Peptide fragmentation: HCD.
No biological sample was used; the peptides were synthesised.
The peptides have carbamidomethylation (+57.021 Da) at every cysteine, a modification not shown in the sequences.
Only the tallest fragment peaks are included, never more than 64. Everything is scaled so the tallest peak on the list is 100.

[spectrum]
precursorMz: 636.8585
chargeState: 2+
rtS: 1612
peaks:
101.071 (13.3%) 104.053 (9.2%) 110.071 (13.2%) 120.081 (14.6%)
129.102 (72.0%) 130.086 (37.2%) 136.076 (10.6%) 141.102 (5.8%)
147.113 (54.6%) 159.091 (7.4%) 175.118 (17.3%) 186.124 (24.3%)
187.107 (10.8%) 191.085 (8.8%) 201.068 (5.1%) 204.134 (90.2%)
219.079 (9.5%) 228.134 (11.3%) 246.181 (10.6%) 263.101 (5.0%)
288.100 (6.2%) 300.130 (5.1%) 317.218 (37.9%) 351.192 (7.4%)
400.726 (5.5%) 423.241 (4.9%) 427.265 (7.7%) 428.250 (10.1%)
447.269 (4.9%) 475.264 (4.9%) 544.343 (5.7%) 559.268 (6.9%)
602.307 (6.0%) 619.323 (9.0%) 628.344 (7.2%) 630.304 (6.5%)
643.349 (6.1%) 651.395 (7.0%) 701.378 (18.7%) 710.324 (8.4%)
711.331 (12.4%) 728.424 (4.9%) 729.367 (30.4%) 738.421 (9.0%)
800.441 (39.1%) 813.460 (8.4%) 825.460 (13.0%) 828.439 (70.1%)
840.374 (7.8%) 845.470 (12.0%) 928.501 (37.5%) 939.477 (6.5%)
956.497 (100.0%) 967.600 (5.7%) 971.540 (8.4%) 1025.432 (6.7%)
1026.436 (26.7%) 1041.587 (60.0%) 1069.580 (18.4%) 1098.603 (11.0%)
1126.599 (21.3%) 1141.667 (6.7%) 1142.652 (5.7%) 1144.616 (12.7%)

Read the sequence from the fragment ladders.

A neutral mass of 1271.702 Da follows from the precursor at m/z 636.8585 with charge 2+.

The y series goes from the C-terminus, and its starting value is water plus a proton (19.018):
y1 147.113: +128.095 = K
y2 204.134: +57.021 = G
y3 317.218: +113.084 = L/I
y5 544.343: +227.125 = a gap that may be A + R, or L/I + N, or Q + V (this step gives no order)
y? 967.600: +423.257 = a stretch of undetermined residues
y? 1141.667: +174.067 = maybe S + S
From the final y ion to the full peptide (MH+): 131.04 = M

The b ions, taken from the N-terminus, build up from a proton (1.007):
b2 219.079: +218.072 = a gap that may be A + M(+15.99), or M + S (this step gives no order)
b? 559.268: +340.189 = a stretch of undetermined residues
b? 630.304: +71.036 = A
b? 729.367: +99.063 = V
b? 828.439: +99.072 = V
b? 956.497: +128.058 = Q
b? 1069.580: +113.083 = L/I
b? 1126.599: +57.019 = G
Taking water and the last b ion from MH+ leaves 128.10 = K

Across the two ladders, b 219.079 to the complement of y 1141.667: 87.03 = S
Across the two ladders, b 219.079 to the complement of y 967.600: 87.04 = S
Across the two ladders, b 559.268 to the complement of y 967.600: 253.15 = a gap that may be P + R (this step gives no order)

These singly charged ions give only part of the sequence: MSS{253.15}AVVQLGK. I and L are not distinguished.

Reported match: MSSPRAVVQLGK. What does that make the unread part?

The gap of 253.15 is PR, calculated 253.154.
Calculated mass 1271.702 Da; observed 1271.702 Da.

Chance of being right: 99%
Assignments:
- 956.50: b9
- 204.13: y2
- 129.10: y1-H2O
- 828.44: b8
- 1041.59: a10
- 147.11: y1
- 800.44: a8
- 317.22: y3
- 928.50: a9
- 130.09: y1-NH3
- 729.37: b7
- 186.12: y2-H2O
- 1126.60: b11
- 701.38: a7
- 1069.58: b10
- 101.07: imm(Q)
- 228.13: int(VQ)
- 1098.60: a11
- 187.11: y2-NH3
- 428.25: y4-NH3
- 219.08: b2
- 104.05: imm(M)
- 191.09: a2
- 427.27: y8-NH3++
- 628.34: precursor-NH3++
- 651.40: int(PRAVVQ)
- 559.27: b5
- 1141.67: y11
- 630.30: b6
- 939.48: b9-NH3
- 288.10: b3-H2O
- 602.31: a6
- 967.60: y9
- 544.34: y5
- 201.07: b2-H2O